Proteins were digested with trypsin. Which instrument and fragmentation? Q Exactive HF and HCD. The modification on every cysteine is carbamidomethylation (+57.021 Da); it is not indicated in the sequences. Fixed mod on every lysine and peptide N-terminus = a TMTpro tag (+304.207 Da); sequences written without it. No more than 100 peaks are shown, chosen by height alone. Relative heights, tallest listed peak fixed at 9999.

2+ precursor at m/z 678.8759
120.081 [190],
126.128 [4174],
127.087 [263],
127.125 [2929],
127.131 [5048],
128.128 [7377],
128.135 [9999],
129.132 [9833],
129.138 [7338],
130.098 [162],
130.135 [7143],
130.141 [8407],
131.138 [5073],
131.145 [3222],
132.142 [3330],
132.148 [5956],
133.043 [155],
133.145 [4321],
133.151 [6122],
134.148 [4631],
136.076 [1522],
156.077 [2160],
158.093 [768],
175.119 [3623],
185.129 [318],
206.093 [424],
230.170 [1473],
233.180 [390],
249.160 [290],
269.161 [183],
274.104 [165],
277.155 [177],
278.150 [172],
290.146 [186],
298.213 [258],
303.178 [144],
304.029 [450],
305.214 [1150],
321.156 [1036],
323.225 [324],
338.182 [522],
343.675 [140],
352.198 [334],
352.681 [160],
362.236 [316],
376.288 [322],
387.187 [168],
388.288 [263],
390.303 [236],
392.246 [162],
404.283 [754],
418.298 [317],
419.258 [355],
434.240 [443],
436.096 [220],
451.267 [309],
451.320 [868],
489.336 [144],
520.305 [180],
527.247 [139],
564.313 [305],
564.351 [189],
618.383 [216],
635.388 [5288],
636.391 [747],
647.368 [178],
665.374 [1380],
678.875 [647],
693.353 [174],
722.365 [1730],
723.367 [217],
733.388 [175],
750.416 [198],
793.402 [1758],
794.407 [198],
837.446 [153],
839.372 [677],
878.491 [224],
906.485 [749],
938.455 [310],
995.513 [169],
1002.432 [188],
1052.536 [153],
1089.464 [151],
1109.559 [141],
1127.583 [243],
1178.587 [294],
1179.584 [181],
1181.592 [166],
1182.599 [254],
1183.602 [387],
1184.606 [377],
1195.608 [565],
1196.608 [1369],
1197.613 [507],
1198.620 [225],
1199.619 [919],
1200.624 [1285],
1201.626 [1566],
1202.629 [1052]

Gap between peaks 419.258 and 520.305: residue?
The distance between the peaks is 101.047, which fits the residue mass of threonine (T), 101.048.

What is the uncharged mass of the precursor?
1355.737 Da, found by subtracting 1.00728 from the m/z and multiplying the difference by 2.

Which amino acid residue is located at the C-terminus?
Arginine, i.e. R.

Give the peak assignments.
175.12 y1
338.18 y2
451.27 y3
564.35 y4
635.39 y5
750.42 y6
837.45 y7
995.51 y9
362.24 b1
419.26 b2
520.31 b3
722.37 b5
793.40 b6
906.49 b7
158.09 y1-NH3
321.16 y2-NH3
434.24 y3-NH3
733.39 y6-NH3
878.49 a7
678.88 prec^2
185.13 internal AL
249.16 internal LY-CO
274.10 internal SDA
277.16 internal LY
298.21 internal ALL
387.19 internal SDAL
136.08 imm. Y
305.21 intact tag
126.13 reporter
127.13 reporter
127.13 reporter
128.13 reporter
128.14 reporter
129.13 reporter
129.14 reporter
130.14 reporter
130.14 reporter
131.14 reporter
131.15 reporter
132.14 reporter
132.15 reporter
133.15 reporter
133.15 reporter
134.15 reporter
636.39 y5 isotope
723.37 b5 isotope
794.41 b6 isotope

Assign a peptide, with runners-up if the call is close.
1) GGTSDALLYR, secure, 99%

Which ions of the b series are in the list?
b1, b2, b3, b5, b6 and b7.

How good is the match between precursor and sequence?
By calculation the m/z is 678.8758, which means an error of +0.2 ppm.

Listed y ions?
y1, y2, y3, y4, y5, y6, y7 and y9.